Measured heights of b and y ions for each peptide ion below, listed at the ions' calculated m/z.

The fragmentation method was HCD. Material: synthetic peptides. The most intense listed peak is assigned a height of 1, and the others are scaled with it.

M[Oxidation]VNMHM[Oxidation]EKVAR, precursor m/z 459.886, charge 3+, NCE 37
175.119 1.00 y1
246.156 0.52 y2
247.111 0.15 b2
345.224 0.83 y3
361.154 0.07 b3
375.202 0.19 y6²⁺
443.732 0.64 y7²⁺
473.319 0.68 y4
492.194 0.22 b4
509.252 0.28 y8²⁺
566.273 0.28 y9²⁺
602.362 0.79 y5
749.397 0.40 y6
886.456 0.08 y7

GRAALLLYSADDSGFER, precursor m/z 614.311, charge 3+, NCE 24
175.119 0.04 y1
291.690 0.03 b6²⁺
304.162 0.03 y2
348.232 0.20 b7²⁺
413.172 0.03 y7²⁺
429.763 0.19 b8²⁺
448.691 0.09 y8²⁺
451.230 0.03 y3
469.288 0.06 b5
473.279 0.16 b9²⁺
492.207 0.14 y9²⁺
508.251 0.12 y4
508.798 0.03 b10²⁺
573.739 0.24 y10²⁺
582.372 0.49 b6
595.283 0.28 y5
623.825 0.02 b12²⁺
630.281 0.02 y11²⁺
695.456 1.00 b7
710.310 0.18 y6
825.337 0.94 y7
858.520 0.37 b8
896.374 0.50 y8
945.552 0.10 b9
983.406 0.56 y9
1146.470 0.18 y10
1259.554 0.02 y11

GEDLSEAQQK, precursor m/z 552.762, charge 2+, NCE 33
147.113 0.14 y1
187.071 0.53 b2
275.171 0.17 y2
302.098 0.78 b3
403.230 0.09 y3
415.182 0.03 b4
474.267 0.28 y4
502.214 0.02 b5
603.310 0.27 y5
690.342 1.00 y6
803.426 0.19 y7
918.453 0.44 y8

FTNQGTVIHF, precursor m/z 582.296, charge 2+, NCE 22
166.086 1.00 y1
249.123 0.37 b2
303.145 0.21 y2
363.166 0.05 b3
416.229 0.11 y3
458.238 0.37 y8²⁺
491.225 0.20 b4
508.762 0.16 y9²⁺
515.298 0.13 y4
616.345 0.09 y5
673.367 0.63 y6
801.425 0.18 y7
915.468 0.57 y8
1016.516 0.11 y9

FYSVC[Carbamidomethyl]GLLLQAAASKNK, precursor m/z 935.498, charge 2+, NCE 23
261.156 0.19 y2
311.139 0.09 b2
389.251 0.08 y3
398.171 0.21 b3
476.283 0.29 y4
547.320 0.17 y5
618.357 0.17 y6
687.382 0.25 y13²⁺
689.394 0.32 y7
736.916 0.33 y14²⁺
780.432 1.00 y15²⁺
817.453 0.44 y8
827.376 0.18 b7
861.964 0.15 y16²⁺
862.445 0.22 b16²⁺
930.537 0.57 y9
940.460 0.08 b8
1043.621 0.50 y10
1053.544 0.08 b9
1181.602 0.08 b10
1213.726 0.42 y12
1252.639 0.06 b11
1373.757 0.45 y13
1394.714 0.06 b13
1559.857 0.05 y15